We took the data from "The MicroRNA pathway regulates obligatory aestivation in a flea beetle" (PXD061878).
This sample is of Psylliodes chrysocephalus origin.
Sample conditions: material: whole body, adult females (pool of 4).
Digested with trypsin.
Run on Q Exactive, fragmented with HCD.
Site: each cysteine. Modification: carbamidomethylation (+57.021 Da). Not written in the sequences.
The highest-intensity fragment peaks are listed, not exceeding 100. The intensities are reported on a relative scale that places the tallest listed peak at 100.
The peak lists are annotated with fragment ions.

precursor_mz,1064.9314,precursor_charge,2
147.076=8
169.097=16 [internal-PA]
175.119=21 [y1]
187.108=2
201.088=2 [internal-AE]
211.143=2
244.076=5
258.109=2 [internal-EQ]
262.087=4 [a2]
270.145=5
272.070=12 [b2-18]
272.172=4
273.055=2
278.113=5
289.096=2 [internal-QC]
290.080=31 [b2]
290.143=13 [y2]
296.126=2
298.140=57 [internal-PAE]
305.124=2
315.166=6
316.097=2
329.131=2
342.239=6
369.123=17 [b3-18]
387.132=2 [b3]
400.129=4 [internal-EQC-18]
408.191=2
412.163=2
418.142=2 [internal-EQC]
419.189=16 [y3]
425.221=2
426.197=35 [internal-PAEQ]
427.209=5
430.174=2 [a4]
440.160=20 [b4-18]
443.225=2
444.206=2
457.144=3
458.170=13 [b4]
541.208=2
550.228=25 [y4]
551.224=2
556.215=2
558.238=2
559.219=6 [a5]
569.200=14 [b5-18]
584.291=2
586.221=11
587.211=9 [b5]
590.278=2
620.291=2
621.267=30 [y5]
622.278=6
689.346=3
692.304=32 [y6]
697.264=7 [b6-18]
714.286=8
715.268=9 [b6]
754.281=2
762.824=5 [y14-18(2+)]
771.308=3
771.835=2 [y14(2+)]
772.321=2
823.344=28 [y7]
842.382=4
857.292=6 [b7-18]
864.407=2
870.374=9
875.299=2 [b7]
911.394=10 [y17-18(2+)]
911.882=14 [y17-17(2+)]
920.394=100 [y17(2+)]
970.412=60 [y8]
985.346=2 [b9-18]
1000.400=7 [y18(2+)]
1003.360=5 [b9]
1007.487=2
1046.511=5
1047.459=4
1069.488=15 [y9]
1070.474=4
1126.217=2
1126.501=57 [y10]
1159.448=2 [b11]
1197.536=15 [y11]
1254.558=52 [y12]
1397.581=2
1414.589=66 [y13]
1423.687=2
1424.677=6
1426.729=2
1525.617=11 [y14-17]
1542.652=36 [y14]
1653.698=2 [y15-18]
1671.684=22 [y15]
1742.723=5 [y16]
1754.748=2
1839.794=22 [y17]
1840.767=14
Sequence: ECPAEQCGAGVFMAAMEDR
Estimated confidence: firm
Next best: none
Mods: only the fixed ones
Formula: C85H133N25O31S4
Matched intensity: 84%
Bonds covered: 18 of 18
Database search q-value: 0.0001
Protein match: Ubiquitin-ribosomal protein eS31 fusion protein (PSYICH_LOCUS10367, A0A9P0D404)
Order taken from the database: none